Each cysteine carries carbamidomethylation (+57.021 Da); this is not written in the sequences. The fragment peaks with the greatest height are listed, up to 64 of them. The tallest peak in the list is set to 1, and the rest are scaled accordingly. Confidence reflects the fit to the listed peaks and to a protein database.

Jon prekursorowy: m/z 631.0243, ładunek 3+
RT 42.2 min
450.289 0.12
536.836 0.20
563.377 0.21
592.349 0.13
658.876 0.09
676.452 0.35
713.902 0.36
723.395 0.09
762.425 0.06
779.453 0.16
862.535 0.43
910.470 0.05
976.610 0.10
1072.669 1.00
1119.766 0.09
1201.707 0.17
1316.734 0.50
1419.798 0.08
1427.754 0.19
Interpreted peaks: 450.29 [y(3)]; 536.84 [y(8)++]; 563.38 [y(4)]; 592.35 [y(9)-H2O++]; 658.88 [y(10)++]; 676.45 [y(5)]; 713.90 [y(11)-H2O++]; 779.45 [y(12)++]; 862.54 [y(6)]; 1072.67 [y(8)]; 1201.71 [y(9)]; 1316.73 [y(10)]; 1427.75 [y(11)-NH3]
What it could be: {"YAVIQDEPLWIIFKR": 0.99}
Mods: none; Chemical formula: C92H139N21O22; Neutral mass: 1890.051 Da; Order not shown by the fragments: Y1-V3, I4-Q5, P8-L9, F13-R15

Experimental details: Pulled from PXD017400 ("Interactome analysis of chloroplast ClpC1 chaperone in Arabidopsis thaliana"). Sample from Arabidopsis thaliana. Recorded for this sample: material: rosette leaf, StrepTactin affinity eluate. The proteins were cleaved with trypsin. Acquisition was done on Q Exactive.